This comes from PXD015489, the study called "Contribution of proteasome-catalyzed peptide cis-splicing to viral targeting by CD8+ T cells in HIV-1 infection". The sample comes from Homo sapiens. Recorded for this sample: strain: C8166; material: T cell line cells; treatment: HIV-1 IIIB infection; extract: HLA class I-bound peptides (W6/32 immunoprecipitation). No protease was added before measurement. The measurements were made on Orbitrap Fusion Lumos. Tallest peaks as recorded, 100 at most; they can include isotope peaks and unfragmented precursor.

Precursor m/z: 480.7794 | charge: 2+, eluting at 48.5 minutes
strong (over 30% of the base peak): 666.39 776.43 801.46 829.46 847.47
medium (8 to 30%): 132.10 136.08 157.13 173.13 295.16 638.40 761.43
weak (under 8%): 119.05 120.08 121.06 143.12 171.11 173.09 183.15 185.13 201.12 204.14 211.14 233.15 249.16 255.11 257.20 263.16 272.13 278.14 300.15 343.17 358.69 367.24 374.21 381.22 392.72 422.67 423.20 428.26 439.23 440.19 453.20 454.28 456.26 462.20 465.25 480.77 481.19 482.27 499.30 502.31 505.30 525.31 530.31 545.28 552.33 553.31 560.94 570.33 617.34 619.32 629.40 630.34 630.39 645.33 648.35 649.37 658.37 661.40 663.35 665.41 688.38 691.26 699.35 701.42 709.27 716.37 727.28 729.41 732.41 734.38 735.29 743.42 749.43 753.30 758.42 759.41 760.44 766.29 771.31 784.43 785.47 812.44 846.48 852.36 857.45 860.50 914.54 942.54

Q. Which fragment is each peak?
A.
132.10,y1
136.08,imm Y
157.13,a2
183.15,PL-CO internal
185.13,b2
211.14,PL internal
272.13,DR internal
295.16,y2
300.15,b3
343.17,ADR internal
367.24,RPL internal
374.21,PLY internal
428.26,a4
439.23,b4-NH3
456.26,b4
480.77,prec^2+
482.27,DRPL internal
505.30,y4
525.31,a5
530.31,RPLY internal
553.31,b5
638.40,a6
649.37,b6-NH3
661.40,y5
666.39,b6
758.42,y6-H2O
776.43,y6
801.46,a7
829.46,b7
847.47,y7

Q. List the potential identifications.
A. IADRPLYL
Estimated probability: 99%
Also possible: none

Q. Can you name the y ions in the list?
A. y1, y2, y4, y5, y6 and y7.

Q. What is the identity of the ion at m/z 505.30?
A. m/z 505.30 represents y4, namely the last 4 residues (PLYL), charge 1+.

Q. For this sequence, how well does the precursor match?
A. m/z calculated: 480.7793. Resulting error: +0.2 ppm.